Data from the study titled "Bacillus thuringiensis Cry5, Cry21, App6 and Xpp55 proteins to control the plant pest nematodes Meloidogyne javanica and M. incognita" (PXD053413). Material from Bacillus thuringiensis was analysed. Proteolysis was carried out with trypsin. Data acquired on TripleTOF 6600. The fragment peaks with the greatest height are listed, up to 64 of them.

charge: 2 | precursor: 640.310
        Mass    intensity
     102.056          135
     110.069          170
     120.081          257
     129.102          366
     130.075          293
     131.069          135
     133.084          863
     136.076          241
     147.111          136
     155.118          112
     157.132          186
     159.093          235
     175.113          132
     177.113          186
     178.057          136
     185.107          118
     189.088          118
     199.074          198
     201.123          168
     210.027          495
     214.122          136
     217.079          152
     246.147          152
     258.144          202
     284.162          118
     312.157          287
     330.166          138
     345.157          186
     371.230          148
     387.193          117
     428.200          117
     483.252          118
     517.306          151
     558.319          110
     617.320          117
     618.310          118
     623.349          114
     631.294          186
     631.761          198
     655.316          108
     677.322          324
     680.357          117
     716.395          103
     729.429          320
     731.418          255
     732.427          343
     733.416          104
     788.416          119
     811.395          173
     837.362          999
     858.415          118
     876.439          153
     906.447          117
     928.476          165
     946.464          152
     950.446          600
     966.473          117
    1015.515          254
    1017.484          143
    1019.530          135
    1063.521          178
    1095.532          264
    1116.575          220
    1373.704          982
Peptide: ESILC(cam)C(cam)EQIK, 90%
Modifications: carbamidomethylation on C5 and carbamidomethylation on C6
Elemental formula: C52H90N14O19S2
Backbone bonds with an ion: 6 of 9
Precursor neutral mass: 1278.605 Da
Order not fixed by the main ion series: E1-S2, E7-I9
Matched peaks:
102.056: a1
129.102: y1-H2O
147.111: y1
189.088: a2
199.074: b2-H2O
217.079: b2
312.157: b3-H2O
330.166: b3
371.230: y3-NH3
517.306: y4
631.294: precursor-H2O^2+
677.322: y5
837.362: y6
950.446: y7
1063.521: y8